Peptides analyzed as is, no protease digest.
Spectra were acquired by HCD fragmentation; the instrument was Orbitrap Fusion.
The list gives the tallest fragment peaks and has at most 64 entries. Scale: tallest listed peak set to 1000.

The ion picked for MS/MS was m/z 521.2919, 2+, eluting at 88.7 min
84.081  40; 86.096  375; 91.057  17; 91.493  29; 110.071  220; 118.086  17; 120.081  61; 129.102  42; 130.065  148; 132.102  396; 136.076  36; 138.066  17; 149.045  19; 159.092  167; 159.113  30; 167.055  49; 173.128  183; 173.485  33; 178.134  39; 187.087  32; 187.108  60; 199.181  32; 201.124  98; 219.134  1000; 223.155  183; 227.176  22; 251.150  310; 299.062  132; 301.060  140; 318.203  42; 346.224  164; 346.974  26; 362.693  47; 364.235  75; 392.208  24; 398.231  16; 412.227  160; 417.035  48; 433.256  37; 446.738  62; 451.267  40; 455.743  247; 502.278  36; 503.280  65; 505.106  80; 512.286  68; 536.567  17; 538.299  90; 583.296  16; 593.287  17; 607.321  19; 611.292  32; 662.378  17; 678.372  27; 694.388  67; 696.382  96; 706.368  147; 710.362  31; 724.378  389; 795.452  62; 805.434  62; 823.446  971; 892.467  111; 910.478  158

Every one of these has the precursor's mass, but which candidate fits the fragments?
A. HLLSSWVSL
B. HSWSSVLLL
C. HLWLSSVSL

A, namely HLLSSWVSL.

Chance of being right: 99%
Peaks accounted for:
86.096 → immonium L/I
110.071 → immonium H
132.102 → y_1
159.092 → immonium W
159.113 → VS-CO internal
187.108 → VS internal
199.181 → LL-CO internal
201.124 → y_2-H2O
219.134 → y_2
223.155 → a_2
227.176 → LL internal
251.150 → b_2
318.203 → y_3
346.224 → b_3-H2O
362.693 → b_6^2+
364.235 → b_3
412.227 → b_7^2+
433.256 → b_4-H2O
446.738 → b_8-H2O^2+
451.267 → b_4
455.743 → b_8^2+
512.286 → precursor-H2O^2+
538.299 → b_5
696.382 → a_6
706.368 → b_6-H2O
724.378 → b_6
795.452 → a_7
805.434 → b_7-H2O
823.446 → b_7
892.467 → b_8-H2O
910.478 → b_8